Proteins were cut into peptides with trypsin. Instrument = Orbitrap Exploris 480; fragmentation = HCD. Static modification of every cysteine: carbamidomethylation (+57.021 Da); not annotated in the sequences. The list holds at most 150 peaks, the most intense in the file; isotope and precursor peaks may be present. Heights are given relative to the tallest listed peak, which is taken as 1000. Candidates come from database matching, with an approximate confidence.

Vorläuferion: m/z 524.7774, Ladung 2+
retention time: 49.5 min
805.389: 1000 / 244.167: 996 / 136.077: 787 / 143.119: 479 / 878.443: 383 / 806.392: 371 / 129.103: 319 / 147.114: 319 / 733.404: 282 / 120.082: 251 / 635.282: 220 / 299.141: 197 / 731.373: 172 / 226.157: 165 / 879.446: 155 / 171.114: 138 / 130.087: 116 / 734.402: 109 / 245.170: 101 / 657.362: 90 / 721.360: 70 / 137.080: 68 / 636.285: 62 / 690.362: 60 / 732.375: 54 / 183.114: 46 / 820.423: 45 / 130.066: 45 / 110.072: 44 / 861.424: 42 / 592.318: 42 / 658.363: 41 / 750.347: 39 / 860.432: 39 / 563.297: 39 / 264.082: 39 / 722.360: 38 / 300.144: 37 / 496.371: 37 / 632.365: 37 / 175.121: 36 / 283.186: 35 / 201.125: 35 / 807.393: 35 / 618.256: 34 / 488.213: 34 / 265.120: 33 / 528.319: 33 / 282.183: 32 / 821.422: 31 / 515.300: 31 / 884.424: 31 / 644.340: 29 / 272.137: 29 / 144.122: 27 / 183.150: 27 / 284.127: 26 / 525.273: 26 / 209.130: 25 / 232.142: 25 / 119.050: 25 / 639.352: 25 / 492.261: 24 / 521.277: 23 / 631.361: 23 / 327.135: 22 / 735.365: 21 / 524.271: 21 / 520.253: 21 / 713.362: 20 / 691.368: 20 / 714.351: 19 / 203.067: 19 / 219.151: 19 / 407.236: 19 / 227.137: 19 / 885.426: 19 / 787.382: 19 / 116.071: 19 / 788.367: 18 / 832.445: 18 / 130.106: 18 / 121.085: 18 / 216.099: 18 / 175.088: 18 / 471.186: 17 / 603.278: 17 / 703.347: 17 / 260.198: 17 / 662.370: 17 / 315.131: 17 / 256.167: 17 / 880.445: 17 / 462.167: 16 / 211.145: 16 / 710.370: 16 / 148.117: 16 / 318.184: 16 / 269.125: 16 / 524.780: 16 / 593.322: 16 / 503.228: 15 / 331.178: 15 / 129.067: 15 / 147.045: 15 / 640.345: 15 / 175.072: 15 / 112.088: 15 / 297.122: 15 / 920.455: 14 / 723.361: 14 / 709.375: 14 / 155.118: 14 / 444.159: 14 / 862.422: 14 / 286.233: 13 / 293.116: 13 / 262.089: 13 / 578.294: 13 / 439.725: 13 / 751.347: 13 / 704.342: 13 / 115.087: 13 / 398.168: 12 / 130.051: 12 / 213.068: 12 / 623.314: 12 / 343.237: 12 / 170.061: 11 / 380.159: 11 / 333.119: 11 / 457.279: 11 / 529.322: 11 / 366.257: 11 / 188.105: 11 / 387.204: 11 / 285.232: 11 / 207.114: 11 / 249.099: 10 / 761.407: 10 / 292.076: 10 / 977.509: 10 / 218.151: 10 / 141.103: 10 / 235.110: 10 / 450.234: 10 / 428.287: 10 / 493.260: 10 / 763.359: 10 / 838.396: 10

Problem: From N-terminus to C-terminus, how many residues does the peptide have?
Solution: Its length is 9 residues.

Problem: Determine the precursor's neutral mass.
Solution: Mass (neutral) 1047.540 Da, computed as (m/z − 1.00728) × 2.

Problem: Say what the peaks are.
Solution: 147.114 -> y1 +K, 244.167 -> y2 +P, 515.300 -> y4 +RD, 644.340 -> y5 +E, 731.373 -> y6 +S, 878.443 -> y7 +F, 439.725 -> y7++, 977.509 -> y8 +V, 171.114 -> b2 +AV, 318.184 -> b3 +F, 690.362 -> b6 +SER, 805.389 -> b7 +D, 129.103 -> y1-H2O, 130.087 -> y1-NH3, 226.157 -> y2-H2O, 713.362 -> y6-H2O, 714.351 -> y6-NH3, 860.432 -> y7-H2O, 861.424 -> y7-NH3, 387.204 -> b4-H2O, 787.382 -> b7-H2O, 788.367 -> b7-NH3, 884.424 -> b8-H2O, 143.119 -> a2, 662.370 -> a6, 524.780 -> precursor++, 207.114 -> int. FS-CO, 235.110 -> int. FS, 272.137 -> int. RD, 488.213 -> int. SERD, 520.253 -> int. FSER, 112.088 -> immonium R-NH3, 120.082 -> immonium F, 121.085 -> immonium F iso1, 144.122 -> a2 iso1, 148.117 -> y1 iso1, 245.170 -> y2 iso1, 691.368 -> b6 iso1, 732.375 -> y6 iso1, 806.392 -> b7 iso1, 807.393 -> b7 iso2, 862.422 -> y7-NH3 iso1, 879.446 -> y7 iso1, 880.445 -> y7 iso2, 885.426 -> b8-H2O iso1

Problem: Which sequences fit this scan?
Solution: AVFSERDPK
ID confidence: 0.99

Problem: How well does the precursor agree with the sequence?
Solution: Theoretical m/z 524.7747; mass error +5.1 ppm.